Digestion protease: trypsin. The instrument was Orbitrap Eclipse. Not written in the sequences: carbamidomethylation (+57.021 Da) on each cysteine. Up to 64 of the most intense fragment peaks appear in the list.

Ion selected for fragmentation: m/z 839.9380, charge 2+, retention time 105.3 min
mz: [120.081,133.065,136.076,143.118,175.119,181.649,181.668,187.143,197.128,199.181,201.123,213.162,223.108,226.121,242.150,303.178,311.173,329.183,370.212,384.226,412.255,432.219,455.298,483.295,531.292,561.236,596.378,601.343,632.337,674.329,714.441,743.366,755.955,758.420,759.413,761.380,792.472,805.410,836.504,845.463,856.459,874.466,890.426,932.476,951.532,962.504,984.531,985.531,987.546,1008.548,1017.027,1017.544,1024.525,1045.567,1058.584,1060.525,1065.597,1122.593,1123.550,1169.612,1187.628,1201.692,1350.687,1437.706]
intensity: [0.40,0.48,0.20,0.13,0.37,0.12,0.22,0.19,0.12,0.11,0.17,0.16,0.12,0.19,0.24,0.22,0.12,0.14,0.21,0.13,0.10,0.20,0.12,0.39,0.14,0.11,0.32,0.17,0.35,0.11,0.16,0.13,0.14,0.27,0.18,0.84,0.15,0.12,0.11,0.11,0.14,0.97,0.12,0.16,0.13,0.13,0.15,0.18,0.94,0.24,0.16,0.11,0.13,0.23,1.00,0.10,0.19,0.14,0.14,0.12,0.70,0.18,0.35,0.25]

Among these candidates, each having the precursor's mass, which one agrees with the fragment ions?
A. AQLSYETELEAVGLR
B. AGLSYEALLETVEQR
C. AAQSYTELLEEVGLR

The answer is B. The counts of b and y ions that match are 2 for A, 14 for B and 1 for C.

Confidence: 0.99
Ions assigned:
ion	m/z
Y immonium	136.08
y1	175.12
internal LS	201.12
b3	242.15
y2	303.18
b4-18	311.17
b4	329.18
y3	432.22
y4	531.29
y5	632.34
y6-18	743.37
y6	761.38
b8	805.41
y7-18	856.46
y7	874.47
y8	987.55
y9	1058.58
y10-18	1169.61
y10	1187.63
y11	1350.69